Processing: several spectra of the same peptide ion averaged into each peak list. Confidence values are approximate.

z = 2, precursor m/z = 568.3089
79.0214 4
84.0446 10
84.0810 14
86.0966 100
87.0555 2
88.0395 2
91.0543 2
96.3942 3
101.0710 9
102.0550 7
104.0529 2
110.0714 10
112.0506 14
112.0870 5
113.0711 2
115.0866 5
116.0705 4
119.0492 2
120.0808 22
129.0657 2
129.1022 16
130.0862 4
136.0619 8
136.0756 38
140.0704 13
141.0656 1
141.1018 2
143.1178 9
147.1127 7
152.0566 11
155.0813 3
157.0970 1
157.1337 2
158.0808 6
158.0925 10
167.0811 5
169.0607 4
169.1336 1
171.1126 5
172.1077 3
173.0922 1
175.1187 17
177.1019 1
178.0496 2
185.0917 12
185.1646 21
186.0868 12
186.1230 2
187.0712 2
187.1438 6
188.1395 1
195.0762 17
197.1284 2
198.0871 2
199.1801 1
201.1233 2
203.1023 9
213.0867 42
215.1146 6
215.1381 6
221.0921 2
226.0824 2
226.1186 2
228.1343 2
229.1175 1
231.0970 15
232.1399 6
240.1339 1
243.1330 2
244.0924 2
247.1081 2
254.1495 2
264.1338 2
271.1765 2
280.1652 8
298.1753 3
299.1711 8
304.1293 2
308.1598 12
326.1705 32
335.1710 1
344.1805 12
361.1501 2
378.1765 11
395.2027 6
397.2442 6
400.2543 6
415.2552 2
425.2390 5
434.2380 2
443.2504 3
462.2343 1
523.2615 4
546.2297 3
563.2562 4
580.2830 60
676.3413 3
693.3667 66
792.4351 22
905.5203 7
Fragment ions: 175.1187 (y1 +R), 232.1399 (y2 +G), 395.2027 (y3 +Y), 523.2615 (y4 +Q), 580.2830 (y5 +G), 693.3667 (y6 +I), 792.4351 (y7 +V), 905.5203 (y8 +L), 231.0970 (b2 +ET), 344.1805 (b3 +L), 443.2504 (b4 +V), 158.0925 (y1-17), 215.1146 (y2-17), 378.1765 (y3-17), 563.2562 (y5-17), 676.3413 (y6-17), 213.0867 (b2-18), 326.1705 (b3-18), 425.2390 (b4-18), 102.0550 (a1), 203.1023 (a2), 415.2552 (a4), 143.1178 (int(IG-28)), 171.1126 (int(IG)), 186.0868 (int(GQ)), 187.1438 (int(TL-28)), 197.1284 (int(TL-18)), 215.1381 (int(TL)), 221.0921 (int(YG)), 299.1711 (int(IGQ)), 462.2343 (int(IGQY)), 84.0446 (immonium E-18), 86.0966 (immonium L/I), 101.0710 (immonium Q), 112.0870 (immonium R-17), 136.0756 (immonium Y)
Proposed peptide: ETLVIGQYGR
How sure: very strong
Could also be: n/a
Mods: none; Monoisotopic mass: 1134.6033 Da; Stretches of unproven order: E1-T2

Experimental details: The analysed material came from Escherichia coli. The spectra were recorded with HCD fragmentation.